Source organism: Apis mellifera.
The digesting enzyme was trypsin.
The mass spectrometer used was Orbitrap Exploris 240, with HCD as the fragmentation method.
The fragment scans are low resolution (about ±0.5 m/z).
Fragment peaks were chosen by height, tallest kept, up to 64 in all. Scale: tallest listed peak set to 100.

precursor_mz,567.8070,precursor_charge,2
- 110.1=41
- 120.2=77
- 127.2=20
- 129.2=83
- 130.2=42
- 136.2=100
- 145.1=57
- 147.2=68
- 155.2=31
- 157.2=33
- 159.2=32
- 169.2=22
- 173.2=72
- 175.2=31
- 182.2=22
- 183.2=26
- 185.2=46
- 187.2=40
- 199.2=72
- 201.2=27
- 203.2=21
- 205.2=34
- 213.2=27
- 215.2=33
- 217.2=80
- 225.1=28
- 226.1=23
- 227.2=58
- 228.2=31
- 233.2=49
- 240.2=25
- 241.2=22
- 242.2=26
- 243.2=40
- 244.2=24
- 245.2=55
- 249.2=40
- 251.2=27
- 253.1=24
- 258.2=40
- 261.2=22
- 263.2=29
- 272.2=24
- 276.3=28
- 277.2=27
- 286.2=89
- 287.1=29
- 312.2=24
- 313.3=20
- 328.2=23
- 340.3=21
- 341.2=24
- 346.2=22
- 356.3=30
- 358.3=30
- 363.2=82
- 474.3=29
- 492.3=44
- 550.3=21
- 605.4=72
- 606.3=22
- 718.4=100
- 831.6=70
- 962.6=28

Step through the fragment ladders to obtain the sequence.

At charge 2+, a precursor m/z of 567.8070 gives a neutral mass of 1133.599 Da.

y ions: C-terminus first, starting mass water plus a proton (19.018):
y1 147.2: +128.2 = K/Q
y2 276.3: +129.1 = E
y3 363.2: +86.9 = S
y4 492.3: +129.1 = E
y5 605.4: +113.1 = L/I
y6 718.4: +113.0 = L/I
y7 831.6: +113.2 = L/I
y8 962.6: +131.0 = M
Mass difference, last y ion to MH+: 172.0 = maybe A + T, or D + G; order not shown

Sequence with mass gaps: [gap 172.0]MLLLESE(K/Q). L = Leu or Ile.

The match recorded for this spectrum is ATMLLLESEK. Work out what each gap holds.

- AT: calculated 172.085, observed 172.0
Its calculated mass is 1133.600 Da, and the precursor gives 1133.599.

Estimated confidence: confident
Peak annotations:
y1	147.2
y2	276.3
y3	363.2
y4	492.3
y5	605.4
y6	718.4
y7	831.6
y8	962.6
b2	173.2
y1-H2O	129.2
y3-NH3	346.2
y4-H2O	474.3
b2-H2O	155.2
b3-H2O	286.2
a2	145.1
y5 13C	606.3